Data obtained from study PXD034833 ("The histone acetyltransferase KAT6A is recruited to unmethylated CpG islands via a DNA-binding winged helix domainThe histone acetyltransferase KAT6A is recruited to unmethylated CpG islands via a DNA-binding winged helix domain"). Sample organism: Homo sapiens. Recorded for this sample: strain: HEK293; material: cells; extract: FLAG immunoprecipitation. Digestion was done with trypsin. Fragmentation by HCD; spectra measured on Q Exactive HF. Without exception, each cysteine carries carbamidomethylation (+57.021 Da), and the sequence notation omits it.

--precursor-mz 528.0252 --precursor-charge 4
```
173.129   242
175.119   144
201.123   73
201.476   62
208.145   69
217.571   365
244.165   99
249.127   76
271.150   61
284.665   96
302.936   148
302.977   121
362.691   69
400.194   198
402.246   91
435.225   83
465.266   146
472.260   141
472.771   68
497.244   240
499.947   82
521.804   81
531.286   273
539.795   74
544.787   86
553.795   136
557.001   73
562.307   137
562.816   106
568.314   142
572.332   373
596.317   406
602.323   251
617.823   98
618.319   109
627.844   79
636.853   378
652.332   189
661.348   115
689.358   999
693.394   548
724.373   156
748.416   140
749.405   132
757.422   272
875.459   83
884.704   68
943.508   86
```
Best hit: KSERLELSYQSVSAENLR
Confidence: 90%
Elemental formula: C89H149N27O32; Monoisotopic mass: 2108.0862 Da; Mass error: -6.9 ppm; Bonds covered: 9 of 17; From protein: Protein Daple (CCDC88C, Q9P219); Protein positions: 753-770; Organism: Homo sapiens
Identified fragments:
y1	175.119
y3	402.246
b8++	472.260
y4	531.286
b9-H2O++	544.787
b9++	553.795
y5	602.323
b10++	617.823
b11-H2O++	652.332
b11++	661.348
y6	689.358
y8	875.459
b8	943.508
Likely also present: NREPVQLETLSIRGNNIR (4+, m/z 528.04): b2 271.150, b3 400.194, b4 497.244, b5 596.317, b6 724.373